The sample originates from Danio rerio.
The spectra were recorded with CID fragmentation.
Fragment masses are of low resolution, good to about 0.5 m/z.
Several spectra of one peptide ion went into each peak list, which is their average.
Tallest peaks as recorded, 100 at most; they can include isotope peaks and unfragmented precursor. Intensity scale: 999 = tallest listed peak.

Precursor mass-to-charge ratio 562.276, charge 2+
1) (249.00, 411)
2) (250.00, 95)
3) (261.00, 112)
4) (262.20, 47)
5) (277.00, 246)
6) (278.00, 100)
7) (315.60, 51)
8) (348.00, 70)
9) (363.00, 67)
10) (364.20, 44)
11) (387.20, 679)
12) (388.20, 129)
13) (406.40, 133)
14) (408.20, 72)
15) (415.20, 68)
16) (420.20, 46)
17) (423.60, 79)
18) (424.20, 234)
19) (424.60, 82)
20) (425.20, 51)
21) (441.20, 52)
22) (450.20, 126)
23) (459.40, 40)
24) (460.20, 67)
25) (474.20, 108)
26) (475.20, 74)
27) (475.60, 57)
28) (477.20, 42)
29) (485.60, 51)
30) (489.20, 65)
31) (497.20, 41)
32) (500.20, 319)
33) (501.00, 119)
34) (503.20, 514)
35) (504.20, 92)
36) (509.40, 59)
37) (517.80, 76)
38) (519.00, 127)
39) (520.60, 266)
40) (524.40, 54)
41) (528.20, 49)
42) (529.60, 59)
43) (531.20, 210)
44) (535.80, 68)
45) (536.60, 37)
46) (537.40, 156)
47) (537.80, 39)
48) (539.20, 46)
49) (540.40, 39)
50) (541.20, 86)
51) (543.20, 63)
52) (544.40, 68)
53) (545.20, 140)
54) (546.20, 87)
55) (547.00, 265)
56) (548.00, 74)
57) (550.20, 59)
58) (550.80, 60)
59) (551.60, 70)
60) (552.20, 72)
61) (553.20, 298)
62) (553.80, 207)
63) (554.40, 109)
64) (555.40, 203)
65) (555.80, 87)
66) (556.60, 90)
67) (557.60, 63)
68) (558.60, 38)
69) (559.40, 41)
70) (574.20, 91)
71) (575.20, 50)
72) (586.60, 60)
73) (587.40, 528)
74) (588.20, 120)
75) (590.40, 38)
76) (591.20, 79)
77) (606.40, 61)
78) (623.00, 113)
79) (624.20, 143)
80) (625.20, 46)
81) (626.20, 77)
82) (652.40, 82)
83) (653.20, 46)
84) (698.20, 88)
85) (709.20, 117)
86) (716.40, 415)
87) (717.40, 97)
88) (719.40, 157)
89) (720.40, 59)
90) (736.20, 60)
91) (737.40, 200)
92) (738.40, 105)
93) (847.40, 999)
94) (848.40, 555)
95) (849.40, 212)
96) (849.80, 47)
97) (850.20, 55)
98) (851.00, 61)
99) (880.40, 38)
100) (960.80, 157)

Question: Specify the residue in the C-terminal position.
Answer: R (arginine).

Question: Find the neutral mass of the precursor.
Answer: Evaluating 2 × (m/z − 1.00728) gives 1122.537 Da.

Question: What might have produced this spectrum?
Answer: YIMESLPDR (confidence 99%)

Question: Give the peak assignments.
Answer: 249.00 [a2], 277.00 [b2], 387.20 [y3], 388.20 [y3 isotope], 408.20 [b3], 424.20 [y7^2+], 500.20 [y4], 537.40 [b4], 553.20 [precursor-H2O^2+], 587.40 [y5], 624.20 [b5], 625.20 [b5 isotope], 716.40 [y6], 717.40 [y6 isotope], 719.40 [b6-H2O], 720.40 [b6-H2O isotope], 737.40 [b6], 738.40 [b6 isotope], 847.40 [y7], 848.40 [y7 isotope]

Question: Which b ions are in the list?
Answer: b2, b3, b4, b5 and b6.